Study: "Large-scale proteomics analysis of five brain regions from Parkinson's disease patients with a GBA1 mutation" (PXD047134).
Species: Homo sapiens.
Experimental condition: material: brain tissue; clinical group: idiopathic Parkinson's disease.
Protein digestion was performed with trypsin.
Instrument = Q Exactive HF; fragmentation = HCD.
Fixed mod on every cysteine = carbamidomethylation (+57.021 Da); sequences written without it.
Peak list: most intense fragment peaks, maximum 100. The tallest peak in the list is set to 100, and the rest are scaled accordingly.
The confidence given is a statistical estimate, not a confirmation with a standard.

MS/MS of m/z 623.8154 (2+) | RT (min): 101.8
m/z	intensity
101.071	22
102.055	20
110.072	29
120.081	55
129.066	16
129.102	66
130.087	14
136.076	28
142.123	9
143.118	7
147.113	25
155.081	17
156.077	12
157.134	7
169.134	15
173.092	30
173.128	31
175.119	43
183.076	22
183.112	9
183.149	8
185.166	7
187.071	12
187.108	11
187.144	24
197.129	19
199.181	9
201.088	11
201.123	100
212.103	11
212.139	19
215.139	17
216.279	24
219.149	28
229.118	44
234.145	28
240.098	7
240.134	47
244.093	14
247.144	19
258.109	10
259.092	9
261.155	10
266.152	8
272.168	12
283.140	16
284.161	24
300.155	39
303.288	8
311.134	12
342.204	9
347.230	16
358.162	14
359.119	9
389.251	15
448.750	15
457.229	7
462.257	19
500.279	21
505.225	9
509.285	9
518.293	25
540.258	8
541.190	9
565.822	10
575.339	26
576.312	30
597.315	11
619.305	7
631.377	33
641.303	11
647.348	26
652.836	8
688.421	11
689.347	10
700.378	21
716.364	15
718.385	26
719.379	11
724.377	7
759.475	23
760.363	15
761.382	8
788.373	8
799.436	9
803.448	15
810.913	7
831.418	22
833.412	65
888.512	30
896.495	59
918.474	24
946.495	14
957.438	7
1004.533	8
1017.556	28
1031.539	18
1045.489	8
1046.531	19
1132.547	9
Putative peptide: EAGADDILDISK, near certain
Calculated monoisotopic mass: 1245.6089 Da
Precursor mass error: +5.9 ppm
Explained intensity: 20%
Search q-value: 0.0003
Residues whose order the peaks leave open: E1-A2
Ion assignments: 102.055 a(1), 129.102 y(1)-H2O, 130.087 y(1)-NH3, 147.113 y(1), 173.092 a(2), 183.076 b(2)-H2O, 201.088 b(2), 234.145 y(2), 240.098 b(3)-H2O, 258.109 b(3), 311.134 b(4)-H2O, 347.230 y(3), 462.257 y(4), 541.190 b(6)-H2O, 575.339 y(5), 688.421 y(6), 803.448 y(7), 918.474 y(8), 1046.531 y(10)
Probably mixed in: LTSLAAALDENK (2+, m/z 623.34): 215.139 b(2), 261.155 y(2), 505.225 y(4), 689.347 y(6), 831.418 y(8), 1031.539 y(10)